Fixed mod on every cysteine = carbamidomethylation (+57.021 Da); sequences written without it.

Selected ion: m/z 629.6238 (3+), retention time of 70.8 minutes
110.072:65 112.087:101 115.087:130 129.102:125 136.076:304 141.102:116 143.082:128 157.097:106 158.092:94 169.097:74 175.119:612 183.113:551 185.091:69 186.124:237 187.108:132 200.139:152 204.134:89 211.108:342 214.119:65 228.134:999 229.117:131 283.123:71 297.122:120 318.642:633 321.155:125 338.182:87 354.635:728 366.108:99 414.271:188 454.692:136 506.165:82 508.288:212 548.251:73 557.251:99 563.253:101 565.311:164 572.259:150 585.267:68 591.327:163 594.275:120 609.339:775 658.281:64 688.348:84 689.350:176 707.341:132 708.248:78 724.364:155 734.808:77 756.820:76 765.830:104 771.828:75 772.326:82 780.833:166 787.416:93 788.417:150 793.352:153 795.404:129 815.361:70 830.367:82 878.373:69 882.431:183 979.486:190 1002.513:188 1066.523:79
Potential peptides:
1. LNVGGNDISPSADTGLYR and a calcium ion in place of two protons (+37.947 Da), position not fixed by the fragments (confidence 90%)
Neutral mass: 1885.850 Da
Annotation:
112.087: imm(R-NH3)
129.102: internal-VG-CO
136.076: imm(Y)
157.097: internal-VG
158.092: y1-NH3
175.119: y1
185.091: internal-SP
186.124: internal-NV-CO
200.139: a2
211.108: b2-NH3
214.119: internal-NV
228.134: b2
321.155: y2-NH3
338.182: y2
508.288: y4
591.327: y5-H2O
609.339: y5
658.281: y12-NH3^2
707.341: y6-NH3
724.364: y6
771.828: y15-H2O^2
772.326: y15-NH3^2
780.833: y15^2
795.404: y7
830.367: y16^2
882.431: y8
979.486: y9
1066.523: y10

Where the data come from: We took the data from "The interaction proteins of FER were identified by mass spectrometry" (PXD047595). The sample was sourced from Arabidopsis thaliana. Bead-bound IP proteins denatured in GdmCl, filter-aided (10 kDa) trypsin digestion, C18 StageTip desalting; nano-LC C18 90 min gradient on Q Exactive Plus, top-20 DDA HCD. Conditions of this sample: genotype: FER-GFP transgenic; treatment: FER-GFP pull-down. Digestion of the proteins employed trypsin. Run on Q Exactive Plus, fragmented with HCD.